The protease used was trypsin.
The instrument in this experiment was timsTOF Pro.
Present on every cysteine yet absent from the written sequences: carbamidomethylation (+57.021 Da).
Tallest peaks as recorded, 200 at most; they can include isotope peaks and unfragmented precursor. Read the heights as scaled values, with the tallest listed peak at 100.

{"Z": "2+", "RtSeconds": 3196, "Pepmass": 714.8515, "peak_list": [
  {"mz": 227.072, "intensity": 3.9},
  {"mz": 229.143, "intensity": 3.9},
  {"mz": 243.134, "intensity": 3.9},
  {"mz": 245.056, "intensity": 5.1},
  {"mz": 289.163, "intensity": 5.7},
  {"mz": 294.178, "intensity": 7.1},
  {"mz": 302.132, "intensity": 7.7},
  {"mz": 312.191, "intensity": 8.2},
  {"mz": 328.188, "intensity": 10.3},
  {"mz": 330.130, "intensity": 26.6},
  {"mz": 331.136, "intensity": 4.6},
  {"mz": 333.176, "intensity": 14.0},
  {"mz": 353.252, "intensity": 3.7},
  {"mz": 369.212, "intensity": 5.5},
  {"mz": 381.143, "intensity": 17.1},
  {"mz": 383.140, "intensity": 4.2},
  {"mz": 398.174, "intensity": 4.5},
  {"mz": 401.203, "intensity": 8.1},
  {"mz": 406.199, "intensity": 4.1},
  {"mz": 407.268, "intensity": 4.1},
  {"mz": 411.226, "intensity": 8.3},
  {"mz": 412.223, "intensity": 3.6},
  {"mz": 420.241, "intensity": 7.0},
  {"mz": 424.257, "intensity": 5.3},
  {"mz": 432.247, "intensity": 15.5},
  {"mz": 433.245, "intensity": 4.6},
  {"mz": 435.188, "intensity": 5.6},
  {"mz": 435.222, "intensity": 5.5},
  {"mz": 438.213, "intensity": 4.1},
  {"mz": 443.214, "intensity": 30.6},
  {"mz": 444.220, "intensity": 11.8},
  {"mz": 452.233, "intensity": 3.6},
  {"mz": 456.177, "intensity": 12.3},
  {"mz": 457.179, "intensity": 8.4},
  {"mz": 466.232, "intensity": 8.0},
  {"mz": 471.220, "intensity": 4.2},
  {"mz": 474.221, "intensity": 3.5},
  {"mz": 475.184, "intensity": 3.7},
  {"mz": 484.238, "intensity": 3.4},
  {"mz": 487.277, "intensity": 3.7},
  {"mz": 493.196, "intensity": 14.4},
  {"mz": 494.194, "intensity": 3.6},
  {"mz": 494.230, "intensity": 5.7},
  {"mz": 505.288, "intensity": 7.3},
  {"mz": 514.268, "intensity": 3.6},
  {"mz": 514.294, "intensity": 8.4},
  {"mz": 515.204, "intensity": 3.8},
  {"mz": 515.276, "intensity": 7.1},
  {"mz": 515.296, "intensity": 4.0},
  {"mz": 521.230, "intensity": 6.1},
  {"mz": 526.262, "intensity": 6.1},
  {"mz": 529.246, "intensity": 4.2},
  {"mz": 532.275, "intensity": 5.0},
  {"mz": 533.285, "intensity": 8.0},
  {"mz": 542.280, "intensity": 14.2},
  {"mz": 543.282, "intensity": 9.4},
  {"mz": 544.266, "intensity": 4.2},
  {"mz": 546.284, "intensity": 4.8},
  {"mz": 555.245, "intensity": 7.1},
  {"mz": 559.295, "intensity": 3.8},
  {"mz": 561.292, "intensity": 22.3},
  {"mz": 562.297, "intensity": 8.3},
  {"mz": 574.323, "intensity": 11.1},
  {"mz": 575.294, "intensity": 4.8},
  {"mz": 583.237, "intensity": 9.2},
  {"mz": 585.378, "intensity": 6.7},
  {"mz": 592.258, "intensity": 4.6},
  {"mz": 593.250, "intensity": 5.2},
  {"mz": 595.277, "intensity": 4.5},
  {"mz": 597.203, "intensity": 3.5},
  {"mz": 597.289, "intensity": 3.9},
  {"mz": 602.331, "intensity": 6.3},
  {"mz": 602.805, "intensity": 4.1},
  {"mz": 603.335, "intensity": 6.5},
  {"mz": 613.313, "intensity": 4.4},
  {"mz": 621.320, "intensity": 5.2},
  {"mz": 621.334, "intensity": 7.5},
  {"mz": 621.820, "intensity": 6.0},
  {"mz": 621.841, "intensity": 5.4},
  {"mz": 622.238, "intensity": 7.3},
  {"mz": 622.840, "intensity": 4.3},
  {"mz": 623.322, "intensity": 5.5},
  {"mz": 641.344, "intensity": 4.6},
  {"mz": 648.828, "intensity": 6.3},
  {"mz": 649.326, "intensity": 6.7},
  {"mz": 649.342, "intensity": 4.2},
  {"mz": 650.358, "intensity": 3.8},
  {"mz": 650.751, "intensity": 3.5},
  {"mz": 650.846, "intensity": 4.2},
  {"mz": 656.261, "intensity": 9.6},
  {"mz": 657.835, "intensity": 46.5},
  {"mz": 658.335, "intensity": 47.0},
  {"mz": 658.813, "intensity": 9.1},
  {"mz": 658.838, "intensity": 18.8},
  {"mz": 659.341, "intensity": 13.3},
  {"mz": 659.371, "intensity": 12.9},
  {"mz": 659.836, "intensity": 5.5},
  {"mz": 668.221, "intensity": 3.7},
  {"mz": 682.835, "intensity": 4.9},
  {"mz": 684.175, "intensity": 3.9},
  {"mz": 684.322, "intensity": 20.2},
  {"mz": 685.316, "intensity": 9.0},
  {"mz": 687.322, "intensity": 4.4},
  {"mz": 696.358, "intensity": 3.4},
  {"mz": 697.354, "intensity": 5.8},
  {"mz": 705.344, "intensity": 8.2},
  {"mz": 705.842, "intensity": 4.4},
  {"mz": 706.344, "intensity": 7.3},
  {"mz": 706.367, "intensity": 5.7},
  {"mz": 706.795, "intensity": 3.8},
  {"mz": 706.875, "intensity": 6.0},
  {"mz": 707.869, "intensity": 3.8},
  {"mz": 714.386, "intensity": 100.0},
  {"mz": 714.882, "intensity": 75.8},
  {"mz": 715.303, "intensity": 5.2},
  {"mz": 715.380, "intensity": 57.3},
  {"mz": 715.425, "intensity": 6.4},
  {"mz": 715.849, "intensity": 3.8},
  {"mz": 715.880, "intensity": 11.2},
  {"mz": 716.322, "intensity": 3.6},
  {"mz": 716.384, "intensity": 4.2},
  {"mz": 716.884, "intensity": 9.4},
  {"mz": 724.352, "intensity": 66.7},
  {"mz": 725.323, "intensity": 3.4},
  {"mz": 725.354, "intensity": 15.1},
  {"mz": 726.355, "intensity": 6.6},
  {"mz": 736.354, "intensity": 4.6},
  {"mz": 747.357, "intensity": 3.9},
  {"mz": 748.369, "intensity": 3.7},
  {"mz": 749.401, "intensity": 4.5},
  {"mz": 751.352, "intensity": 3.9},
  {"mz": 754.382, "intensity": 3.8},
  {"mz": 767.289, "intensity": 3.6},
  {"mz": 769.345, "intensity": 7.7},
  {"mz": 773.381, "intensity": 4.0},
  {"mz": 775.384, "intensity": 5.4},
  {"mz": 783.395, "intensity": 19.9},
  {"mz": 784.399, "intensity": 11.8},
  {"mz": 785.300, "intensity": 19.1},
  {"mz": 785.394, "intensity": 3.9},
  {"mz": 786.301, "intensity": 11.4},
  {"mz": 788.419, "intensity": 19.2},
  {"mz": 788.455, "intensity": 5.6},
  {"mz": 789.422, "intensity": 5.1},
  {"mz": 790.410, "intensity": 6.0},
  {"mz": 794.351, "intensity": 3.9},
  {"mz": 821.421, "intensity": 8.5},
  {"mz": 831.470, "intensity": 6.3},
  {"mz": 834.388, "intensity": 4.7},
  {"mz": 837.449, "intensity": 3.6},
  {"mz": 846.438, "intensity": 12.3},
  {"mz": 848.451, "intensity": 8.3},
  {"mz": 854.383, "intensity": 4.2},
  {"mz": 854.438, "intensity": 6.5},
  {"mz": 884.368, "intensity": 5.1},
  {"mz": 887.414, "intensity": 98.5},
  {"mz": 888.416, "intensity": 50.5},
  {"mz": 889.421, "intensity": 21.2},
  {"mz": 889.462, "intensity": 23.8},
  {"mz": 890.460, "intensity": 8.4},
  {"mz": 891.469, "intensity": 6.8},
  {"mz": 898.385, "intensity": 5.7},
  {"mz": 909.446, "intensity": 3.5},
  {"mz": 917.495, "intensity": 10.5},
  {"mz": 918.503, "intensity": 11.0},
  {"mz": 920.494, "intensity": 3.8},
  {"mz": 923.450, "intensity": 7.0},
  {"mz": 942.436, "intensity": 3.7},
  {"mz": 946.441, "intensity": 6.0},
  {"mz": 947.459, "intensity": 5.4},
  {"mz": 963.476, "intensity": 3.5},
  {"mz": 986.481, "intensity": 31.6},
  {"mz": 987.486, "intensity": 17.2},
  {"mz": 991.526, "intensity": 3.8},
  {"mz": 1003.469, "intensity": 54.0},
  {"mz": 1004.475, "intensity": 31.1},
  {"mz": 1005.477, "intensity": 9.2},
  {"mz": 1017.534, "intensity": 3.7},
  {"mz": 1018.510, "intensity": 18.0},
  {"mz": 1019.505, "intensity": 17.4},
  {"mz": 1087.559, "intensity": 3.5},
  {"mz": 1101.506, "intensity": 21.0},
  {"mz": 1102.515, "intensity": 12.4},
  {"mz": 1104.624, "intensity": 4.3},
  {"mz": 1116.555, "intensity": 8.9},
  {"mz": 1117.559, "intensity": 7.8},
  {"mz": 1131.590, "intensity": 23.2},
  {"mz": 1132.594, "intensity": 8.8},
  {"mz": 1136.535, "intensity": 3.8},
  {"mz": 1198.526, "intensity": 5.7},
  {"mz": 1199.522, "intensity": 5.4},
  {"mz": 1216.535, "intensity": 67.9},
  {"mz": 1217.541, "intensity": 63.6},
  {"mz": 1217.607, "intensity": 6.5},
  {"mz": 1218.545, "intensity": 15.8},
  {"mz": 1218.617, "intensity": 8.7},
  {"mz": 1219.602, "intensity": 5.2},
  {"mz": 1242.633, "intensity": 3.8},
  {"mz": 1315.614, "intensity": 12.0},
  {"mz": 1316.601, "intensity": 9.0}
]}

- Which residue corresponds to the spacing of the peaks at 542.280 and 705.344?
  A gap of 163.064 fits tyrosine (Y), residue mass 163.063.

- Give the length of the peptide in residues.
  Residue count: 12.

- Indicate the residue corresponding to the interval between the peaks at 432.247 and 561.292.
  That is a gap of 129.045, so it matches glutamate (E) (residue mass 129.043).

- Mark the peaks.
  {"333.176": "y3", "432.247": "y4", "561.292": "y5", "724.352": "y6", "887.414": "y7", "986.481": "y8", "1101.506": "y9", "1216.535": "y10", "1315.614": "y11", "328.188": "b3", "443.214": "b4", "542.280": "b5", "705.344": "b6", "544.266": "y5-NH3", "1198.526": "y10-H2O", "330.130": "int(VDD)", "456.177": "int(YYE)", "493.196": "int(DDVY)", "555.245": "int(VYYE)", "331.136": "int(VDD) isotope", "444.220": "b4 isotope", "543.282": "b5 isotope", "562.297": "y5 isotope", "706.344": "b6 isotope", "725.354": "y6 isotope", "726.355": "y6 2nd isotope", "888.416": "y7 isotope", "889.421": "y7 2nd isotope", "987.486": "y8 isotope", "1102.515": "y9 isotope", "1199.522": "y10-H2O isotope", "1217.541": "y10 isotope", "1218.545": "y10 2nd isotope"}

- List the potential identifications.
  - LVDDVYYEVEGK | 0.99

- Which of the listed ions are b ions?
  b3, b4, b5 and b6.

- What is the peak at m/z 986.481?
  That peak, m/z 986.481, is y8: the last 8 residues (VYYEVEGK), charge 1+.

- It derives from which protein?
  Translationally-controlled tumor protein homolog (EDS130_LOCUS19169, A0A813Q7N0, Adineta ricciae), residues 22 to 33 (not unique: other genes encoding it, 6).